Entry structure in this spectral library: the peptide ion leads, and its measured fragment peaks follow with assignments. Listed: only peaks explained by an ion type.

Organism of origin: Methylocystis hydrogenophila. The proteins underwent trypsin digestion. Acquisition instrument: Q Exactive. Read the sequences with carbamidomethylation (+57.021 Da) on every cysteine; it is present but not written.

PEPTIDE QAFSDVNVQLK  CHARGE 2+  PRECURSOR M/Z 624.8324
101.071 [15] [a1]
120.081 [100] [immonium F]
129.102 [12] [y1-H2O]
130.086 [11] [y1-NH3]
147.113 [20] [y1]
172.108 [34] [a2]
182.093 [27] [b2-H2O]
183.077 [7] [b2-NH3]
200.103 [23] [b2]
207.113 [14] [int FS-CO]
214.119 [5] [int VN]
235.108 [7] [int FS]
260.197 [19] [y2]
329.160 [5] [b3-H2O]
330.144 [17] [b3-NH3]
342.176 [6] [int NVQ]
347.171 [12] [b3]
350.135 [5] [int FSD]
370.245 [8] [y3-H2O]
371.228 [13] [y3-NH3]
388.255 [18] [y3]
487.322 [11] [y4]
531.219 [9] [b5-H2O]
532.204 [7] [b5-NH3]
601.367 [26] [y5]
615.828 [52] [p-H2O++]
700.435 [25] [y6]
744.333 [11] [b7-H2O]
815.462 [26] [y7]
843.399 [8] [b8-H2O]
902.494 [44] [y8]
971.461 [10] [b9-H2O]
1049.563 [34] [y9]
1120.601 [8] [y10]
Assignment confidence: 0.99

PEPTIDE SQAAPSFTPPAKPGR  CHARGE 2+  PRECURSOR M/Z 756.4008
175.119 [3] [y1]
199.071 [3] [b2-NH3]
216.098 [39] [b2]
287.135 [74] [b3]
329.193 [18] [y3]
340.162 [3] [b4-H2O]
341.145 [8] [b4-NH3]
358.172 [20] [b4]
361.719 [6] [y7++]
394.246 [8] [int PPAK]
433.208 [8] [int PSFT]
568.811 [4] [y11-H2O++]
577.820 [47] [y11++]
613.338 [11] [y12++]
625.376 [5] [y6]
648.857 [7] [y13++]
722.430 [55] [y7]
823.477 [16] [y8]
970.548 [7] [y9]
1057.580 [6] [y10]
1154.632 [100] [y11]
1225.665 [8] [y12]
1296.709 [11] [y13]
Assignment confidence: 0.99